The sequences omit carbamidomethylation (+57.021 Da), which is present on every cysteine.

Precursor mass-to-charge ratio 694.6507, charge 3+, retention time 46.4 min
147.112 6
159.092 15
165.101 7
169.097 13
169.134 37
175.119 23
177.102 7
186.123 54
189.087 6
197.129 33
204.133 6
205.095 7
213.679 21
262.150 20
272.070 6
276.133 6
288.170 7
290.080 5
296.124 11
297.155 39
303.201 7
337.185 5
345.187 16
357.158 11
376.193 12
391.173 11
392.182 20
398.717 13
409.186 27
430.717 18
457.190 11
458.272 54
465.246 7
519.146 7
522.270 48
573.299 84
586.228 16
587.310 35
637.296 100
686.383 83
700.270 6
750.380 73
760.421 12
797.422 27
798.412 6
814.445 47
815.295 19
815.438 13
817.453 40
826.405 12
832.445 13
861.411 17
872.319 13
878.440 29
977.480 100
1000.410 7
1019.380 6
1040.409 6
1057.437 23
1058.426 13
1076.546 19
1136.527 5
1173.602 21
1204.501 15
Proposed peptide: GKPAQCENDGFQIDIM(ox)SR
How sure: 0.99
Could also be: n/a
Mods: oxidation on M16
Calculated mass: 2080.9306 Da
Mass error: -0.2 ppm
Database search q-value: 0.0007
Residues whose order the peaks leave open: G1-K2, P3-D9
Interpreted peaks: 169.10 is b2-17 | 175.12 is y1 | 186.12 is b2 | 205.10 is y3^2 | 262.15 is y2 | 297.16 is PAQ internal | 337.19 is b4-17 | 345.19 is y3-64 | 391.17 is y3-18 | 409.19 is y3 | 430.72 is y7-18^2 | 458.27 is y4-64 | 465.25 is b5-17 | 519.15 is CEND internal | 522.27 is y4 | 573.30 is y5-64 | 586.23 is PAQCE internal | 637.30 is y5 | 686.38 is y6-64 | 700.27 is PAQCEN internal | 750.38 is y6 | 814.45 is y7-64 | 861.41 is y7-17 | 878.44 is y7 | 1000.41 is b9 | 1040.41 is b10-17 | 1057.44 is b10 | 1204.50 is b11

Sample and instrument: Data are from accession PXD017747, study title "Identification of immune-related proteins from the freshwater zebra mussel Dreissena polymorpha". The material is from Dreissena polymorpha. Protease: trypsin. Run on Q Exactive HF.